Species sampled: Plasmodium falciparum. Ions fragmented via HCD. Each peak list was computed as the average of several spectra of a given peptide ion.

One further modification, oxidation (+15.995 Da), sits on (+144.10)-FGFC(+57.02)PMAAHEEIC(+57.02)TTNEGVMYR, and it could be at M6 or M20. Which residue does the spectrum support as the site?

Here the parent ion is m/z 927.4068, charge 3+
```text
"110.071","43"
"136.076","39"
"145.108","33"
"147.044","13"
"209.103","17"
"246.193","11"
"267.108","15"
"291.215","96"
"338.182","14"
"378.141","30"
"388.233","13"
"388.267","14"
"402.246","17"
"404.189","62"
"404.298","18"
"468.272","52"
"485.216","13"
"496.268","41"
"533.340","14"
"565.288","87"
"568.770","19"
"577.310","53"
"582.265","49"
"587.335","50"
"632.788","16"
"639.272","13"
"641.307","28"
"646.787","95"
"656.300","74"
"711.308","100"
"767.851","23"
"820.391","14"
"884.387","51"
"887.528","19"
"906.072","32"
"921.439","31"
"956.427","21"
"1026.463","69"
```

The site that agrees with b10++ at 646.787, b11++ at 711.308 and b8+ at 1026.463 is M20 and not M6. The modified residue is M20: (+144.10)-FGFC(+57.02)PMAAHEEIC(+57.02)TTNEGVM(+15.99)YR.

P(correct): 99%
Annotation:
110.071: imm(H)
136.076: imm(Y)
145.108: tag ion
209.103: internal AH
267.108: internal HE
338.182: y2+
468.272: a3+
485.216: y3+
496.268: b3+
577.310: y5-CH4SO+
582.265: b9++
641.307: y5+
646.787: b10++
656.300: b4+
711.308: b11++
767.851: b12++
820.391: y7-CH4SO+
884.387: b6+
906.072: p-CH4SO+++
921.439: y8-CH4SO+
1026.463: b8+